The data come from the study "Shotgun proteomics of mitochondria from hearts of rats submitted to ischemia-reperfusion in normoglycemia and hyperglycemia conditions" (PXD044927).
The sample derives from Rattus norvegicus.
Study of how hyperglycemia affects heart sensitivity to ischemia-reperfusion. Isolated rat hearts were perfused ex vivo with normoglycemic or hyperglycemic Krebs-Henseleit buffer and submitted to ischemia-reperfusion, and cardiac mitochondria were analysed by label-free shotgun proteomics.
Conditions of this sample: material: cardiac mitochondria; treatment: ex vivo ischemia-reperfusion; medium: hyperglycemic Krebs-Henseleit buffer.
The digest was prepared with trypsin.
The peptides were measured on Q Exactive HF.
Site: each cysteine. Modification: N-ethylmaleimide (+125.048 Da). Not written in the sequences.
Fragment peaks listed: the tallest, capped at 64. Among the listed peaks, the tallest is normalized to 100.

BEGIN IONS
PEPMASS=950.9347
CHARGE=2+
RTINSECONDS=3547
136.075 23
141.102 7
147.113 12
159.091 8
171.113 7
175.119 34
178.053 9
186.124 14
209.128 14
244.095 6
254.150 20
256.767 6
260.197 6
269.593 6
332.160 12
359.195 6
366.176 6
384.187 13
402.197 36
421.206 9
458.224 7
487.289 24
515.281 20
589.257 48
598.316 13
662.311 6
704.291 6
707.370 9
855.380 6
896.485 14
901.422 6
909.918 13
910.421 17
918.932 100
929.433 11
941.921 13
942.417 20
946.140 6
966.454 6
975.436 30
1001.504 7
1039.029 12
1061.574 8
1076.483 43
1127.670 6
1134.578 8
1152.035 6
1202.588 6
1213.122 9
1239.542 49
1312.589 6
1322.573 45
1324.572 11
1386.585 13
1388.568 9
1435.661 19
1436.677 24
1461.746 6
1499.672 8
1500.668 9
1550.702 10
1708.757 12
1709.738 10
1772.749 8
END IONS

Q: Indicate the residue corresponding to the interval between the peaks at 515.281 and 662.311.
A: The observed gap, 147.030, agrees with the residue mass of methionine (M) with oxidation, 147.035.

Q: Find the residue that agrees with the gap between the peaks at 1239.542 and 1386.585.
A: The observed gap, 147.043, agrees with the residue mass of methionine (M) with oxidation, 147.035.

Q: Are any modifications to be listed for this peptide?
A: Yes, this peptide carries oxidation on M6.

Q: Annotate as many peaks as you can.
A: y(1)+ at 175.12 | y(3)+ at 589.26 | y(4)+ at 704.29 | y(7)+ at 975.44 | y(8)+ at 1076.48 | y(9)+ at 1239.54 | y(10)+ at 1386.59 | y(11)+ at 1499.67 | y(14)+ at 1772.75 | b(2)+ at 186.12 | b(4)+ at 402.20 | b(5)+ at 515.28 | b(6)+ at 662.31 | b(12)+ at 1312.59 | y(11)-CH4SO+ at 1435.66 | y(12)-CH4SO+ at 1550.70 | b(4)-H2O+ at 384.19 | b(6)-CH4SO+ at 598.32 | b(14)-H2O+ at 1708.76 | b(14)-NH3+ at 1709.74 | a(5)+ at 487.29 | prec-CH4SO++ at 918.93 | prec-H2O++ at 941.92 | prec-NH3++ at 942.42 | Y immonium at 136.08 | W immonium at 159.09 | y(11)+ isotope at 1500.67

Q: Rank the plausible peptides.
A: KGTDIM[+15.9949]YTGTLDCWR (99%)

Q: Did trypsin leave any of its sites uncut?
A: The count is 1, after K1.

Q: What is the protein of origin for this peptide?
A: ADP/ATP translocase 2 (Slc25a5, Q09073), residues 245 to 259; the same sequence is also encoded elsewhere (other genes: 1).

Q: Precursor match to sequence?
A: Error in ppm: +2.8 (calculated m/z 950.9320).

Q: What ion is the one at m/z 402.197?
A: m/z 402.197 is identified as b(4)+, representing the first 4 residues (KGTD), charge 1+.